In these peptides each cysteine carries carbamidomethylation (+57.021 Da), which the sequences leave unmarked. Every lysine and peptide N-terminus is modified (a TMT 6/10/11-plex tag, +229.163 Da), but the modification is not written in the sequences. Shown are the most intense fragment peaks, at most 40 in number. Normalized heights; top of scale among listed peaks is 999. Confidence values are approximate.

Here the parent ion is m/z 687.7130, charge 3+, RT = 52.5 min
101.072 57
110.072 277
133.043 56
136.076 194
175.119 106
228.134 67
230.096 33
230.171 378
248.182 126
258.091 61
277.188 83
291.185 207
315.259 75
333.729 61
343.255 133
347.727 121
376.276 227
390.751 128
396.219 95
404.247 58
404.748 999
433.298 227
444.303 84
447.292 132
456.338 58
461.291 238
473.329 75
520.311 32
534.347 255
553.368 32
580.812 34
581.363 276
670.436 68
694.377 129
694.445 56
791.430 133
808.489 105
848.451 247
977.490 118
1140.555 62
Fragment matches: 376.28 is y1+, 433.30 is y2+, 534.35 is y3+, 694.38 is y4+, 791.43 is y5+, 396.22 is y5++, 848.45 is y6+, 977.49 is y7+, 1140.56 is y8+, 343.26 is b1+, 444.30 is b2+, 581.36 is b3+, 291.19 is b3++, 694.45 is b4+, 347.73 is b4++, 808.49 is b5+, 404.75 is b5++, 461.29 is b6++, 315.26 is a1+, 553.37 is a3+, 228.13 is internal-LN, 230.10 is internal-PC-CO, 258.09 is internal-PC, 110.07 is Imm-H, 133.04 is Imm-C(cam), 136.08 is Imm-Y, 230.17 is intact tag
Matches:
- ITHLNLYEGPCTGK | 99%
Molecular formula: C86[13C]8H151N21[15N]2O26S
Error: +2.0 ppm
Intensity explained: 83%
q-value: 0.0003
Protein: V-rel avian reticuloendotheliosis viral oncogene homolog B (relb, I3J6Y3)
Protein positions: 329-342

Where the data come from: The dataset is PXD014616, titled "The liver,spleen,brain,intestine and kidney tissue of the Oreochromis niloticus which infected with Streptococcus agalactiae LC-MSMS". Organism: Oreochromis niloticus niloticus. Sample conditions: fraction: 5. Proteins were proteolysed with trypsin. MS/MS on Q Exactive, fragmentation by HCD.